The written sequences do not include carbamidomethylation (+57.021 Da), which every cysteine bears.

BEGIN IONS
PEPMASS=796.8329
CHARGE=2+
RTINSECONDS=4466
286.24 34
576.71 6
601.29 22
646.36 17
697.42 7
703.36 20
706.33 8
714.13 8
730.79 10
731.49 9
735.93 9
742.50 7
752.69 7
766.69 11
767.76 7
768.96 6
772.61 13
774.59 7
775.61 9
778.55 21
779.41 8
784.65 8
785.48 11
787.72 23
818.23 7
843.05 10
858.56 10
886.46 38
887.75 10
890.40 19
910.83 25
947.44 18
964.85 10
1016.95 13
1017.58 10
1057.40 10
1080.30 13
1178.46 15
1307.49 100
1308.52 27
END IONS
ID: GLGCTDVDECAEPGL [fairly high]
Elemental formula: C63H101N17O27S2 | Calculated monoisotopic mass: 1591.6494 Da | Share of listed intensity explained: 45% | Protein match: Uromodulin (UMOD, P07911) | Precursor neutral mass: 1591.651 Da | Peptide ends: one end was not made by the enzyme
Assignments: y3 at 286.24, y6 at 646.36, y8 at 890.40, b7 at 703.36, b8 at 818.23, b9 at 947.44, b11 at 1178.46, b12 at 1307.49, precursor-H2O²⁺ at 787.72, b12 13C at 1308.52

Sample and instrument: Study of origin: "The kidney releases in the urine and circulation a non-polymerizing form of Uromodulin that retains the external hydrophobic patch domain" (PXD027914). The origin of the sample is Homo sapiens. Sample details: method: Orbitrap Fusion Lumos, chymotrypsin digest, CID. Proteolysis: chymotrypsin. These are CID spectra. Fragments were measured at unit resolution, so match them within 0.5 m/z.